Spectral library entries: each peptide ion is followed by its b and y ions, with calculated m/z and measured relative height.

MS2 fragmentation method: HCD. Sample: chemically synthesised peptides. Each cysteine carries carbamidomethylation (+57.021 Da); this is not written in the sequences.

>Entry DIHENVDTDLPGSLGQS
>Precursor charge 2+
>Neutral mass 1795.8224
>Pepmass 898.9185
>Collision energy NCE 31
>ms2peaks
106.050[1] [y1],
234.108[11] [y2],
291.130[9] [y3],
366.177[18] [b3],
404.214[7] [y4],
462.707[1] [b8^2],
491.246[3] [y5],
495.220[20] [b4],
520.220[3] [b9^2],
548.267[2] [y6],
576.762[1] [b10^2],
609.263[21] [b5],
625.288[1] [b11^2],
645.320[100] [y7],
653.799[1] [b12^2],
697.315[2] [b13^2],
708.331[30] [b6],
758.404[5] [y8],
782.368[1] [b15^2],
823.358[15] [b7],
924.406[12] [b8],
1039.433[68] [b9],
1152.517[68] [b10],
1249.570[2] [b11],
1306.591[4] [b12],
1393.623[6] [b13],
1506.707[3] [b14],
1563.729[2] [b15]
$$$$

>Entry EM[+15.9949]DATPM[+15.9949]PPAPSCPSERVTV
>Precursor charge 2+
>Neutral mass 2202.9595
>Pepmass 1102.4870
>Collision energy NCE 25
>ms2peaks
463.149[10] [b4],
474.303[3] [y4],
564.197[25] [b5],
698.848[29] [y13^2],
787.431[18] [y7],
808.285[32] [b7],
820.892[100] [y15^2],
871.416[16] [y16^2],
906.935[4] [y17^2],
947.461[4] [y8],
993.424[14] [b18^2],
1043.948[12] [b19^2],
1073.428[18] [b10],
1131.546[49] [y10],
1299.636[4] [y12],
1396.689[59] [y13],
1417.543[2] [b13],
1640.777[24] [y15]
$$$$

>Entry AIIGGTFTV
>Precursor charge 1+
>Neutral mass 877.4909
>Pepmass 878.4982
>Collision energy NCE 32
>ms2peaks
185.128[100] [b2],
219.134[67] [y2],
298.213[38] [b3],
355.234[23] [b4],
366.202[32] [y3],
412.255[19] [b5],
513.303[50] [b6],
524.271[6] [y5],
581.293[15] [y6],
660.372[16] [b7],
694.377[42] [y7],
761.419[17] [b8]
$$$$

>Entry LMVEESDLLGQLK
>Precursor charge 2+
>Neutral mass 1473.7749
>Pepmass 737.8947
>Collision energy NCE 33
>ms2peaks
147.113[16] [y1],
245.132[100] [b2],
260.197[16] [y2],
344.200[12] [b3],
388.255[8] [y3],
445.277[52] [y4],
473.243[5] [b4],
558.361[23] [y5],
671.445[19] [y6],
681.353[2] [y12^2],
786.472[12] [y7],
804.344[3] [b7],
873.504[36] [y8],
1002.547[40] [y9],
1131.589[51] [y10],
1215.593[2] [b11],
1230.658[49] [y11],
1361.698[4] [y12]
$$$$